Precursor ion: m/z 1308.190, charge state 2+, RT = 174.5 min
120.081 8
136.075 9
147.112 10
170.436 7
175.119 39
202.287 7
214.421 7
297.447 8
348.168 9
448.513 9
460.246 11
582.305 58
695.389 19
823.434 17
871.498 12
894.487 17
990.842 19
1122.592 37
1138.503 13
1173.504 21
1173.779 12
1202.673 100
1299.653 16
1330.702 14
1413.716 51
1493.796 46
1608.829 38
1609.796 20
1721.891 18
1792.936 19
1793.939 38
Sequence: MLSHLLQALDYGAPPHGGIALGLDR
Certainty: 0.90
Modifications: none
Formula: C117H187N33O33S
Share of listed intensity explained: 79%
From protein: Aspartate--tRNA ligase, mitochondrial (DARS2, Q6PI48)
Precursor neutral mass: 2614.365 Da
Order not shown by the fragments: M1-L5, G12-A13, P14-H16, G17-L21, G22-D24
Identified fragments:
ion	m/z
y1	175.119
y4	460.246
y9	871.498
y12	1202.673
y14	1330.702
y15	1493.796
y16	1608.829
y17	1721.891
y18	1792.936
b5	582.305
b6	695.389
b7	823.434
b8	894.487
b10	1122.592
b13	1413.716
parent-NH3²⁺	1299.653
imm. Y	136.075
y18 iso1	1793.939

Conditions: Biological source: Homo sapiens. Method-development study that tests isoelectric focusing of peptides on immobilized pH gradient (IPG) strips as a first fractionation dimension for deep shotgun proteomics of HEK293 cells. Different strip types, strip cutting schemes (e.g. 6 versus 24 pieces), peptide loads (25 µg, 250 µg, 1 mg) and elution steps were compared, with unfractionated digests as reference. Sample details: run type: fraction series; strain: HEK293; material: cells; dose: 250 µg peptide; fraction: 05. Enzyme: trypsin. Fragmentation was done with HCD.